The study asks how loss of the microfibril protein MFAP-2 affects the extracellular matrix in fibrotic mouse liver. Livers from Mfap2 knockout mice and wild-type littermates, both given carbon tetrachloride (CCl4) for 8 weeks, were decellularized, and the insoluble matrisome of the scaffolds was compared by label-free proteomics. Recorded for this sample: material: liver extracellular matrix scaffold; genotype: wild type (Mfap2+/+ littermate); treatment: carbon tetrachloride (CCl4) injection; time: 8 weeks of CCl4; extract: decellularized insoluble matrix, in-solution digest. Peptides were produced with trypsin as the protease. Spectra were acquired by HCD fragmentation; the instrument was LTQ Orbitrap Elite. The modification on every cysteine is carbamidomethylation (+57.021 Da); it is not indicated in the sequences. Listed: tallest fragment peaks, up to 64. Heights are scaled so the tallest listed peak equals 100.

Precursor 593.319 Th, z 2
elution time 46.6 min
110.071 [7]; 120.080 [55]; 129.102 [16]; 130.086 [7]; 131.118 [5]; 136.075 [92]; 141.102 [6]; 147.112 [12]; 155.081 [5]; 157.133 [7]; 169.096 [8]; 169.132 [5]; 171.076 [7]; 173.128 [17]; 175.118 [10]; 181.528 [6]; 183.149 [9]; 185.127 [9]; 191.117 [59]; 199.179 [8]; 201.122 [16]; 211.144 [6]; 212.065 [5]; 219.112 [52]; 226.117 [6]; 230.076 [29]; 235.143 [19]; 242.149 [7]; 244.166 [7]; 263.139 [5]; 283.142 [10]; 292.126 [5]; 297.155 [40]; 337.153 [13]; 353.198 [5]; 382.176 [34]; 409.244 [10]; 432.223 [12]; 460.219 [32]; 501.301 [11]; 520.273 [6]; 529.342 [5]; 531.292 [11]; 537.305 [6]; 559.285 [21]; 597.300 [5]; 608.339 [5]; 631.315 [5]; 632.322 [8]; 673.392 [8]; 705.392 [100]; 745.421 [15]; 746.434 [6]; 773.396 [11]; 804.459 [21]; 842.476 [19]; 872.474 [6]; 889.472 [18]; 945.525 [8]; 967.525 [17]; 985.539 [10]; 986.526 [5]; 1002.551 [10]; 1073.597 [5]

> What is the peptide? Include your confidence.
1. AFYVPAQYVK [very high, 99%]

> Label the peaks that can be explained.
705.392 = y6, 136.075 = Y immonium, 191.117 = a2, 120.080 = F immonium, 219.112 = b2, 297.155 = internal PAQ, 382.176 = b3, 460.219 = internal PAQY, 559.285 = internal PAQYV, 804.459 = y7, 235.143 = internal YV-CO, 967.525 = y8, 129.102 = y1-H2O, 147.112 = y1, 409.244 = y3, 169.096 = internal PA, 130.086 = y1-NH3, 537.305 = y4, 520.273 = y4-NH3, 141.102 = internal PA-CO, 608.339 = y5, 353.198 = y6^2+, 263.139 = internal YV, 292.126 = internal QY

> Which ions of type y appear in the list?
y1, y3, y4, y5, y6, y7 and y8.

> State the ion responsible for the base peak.
The signal at m/z 705.392 corresponds to y6, namely the last 6 residues (PAQYVK), charge 1+.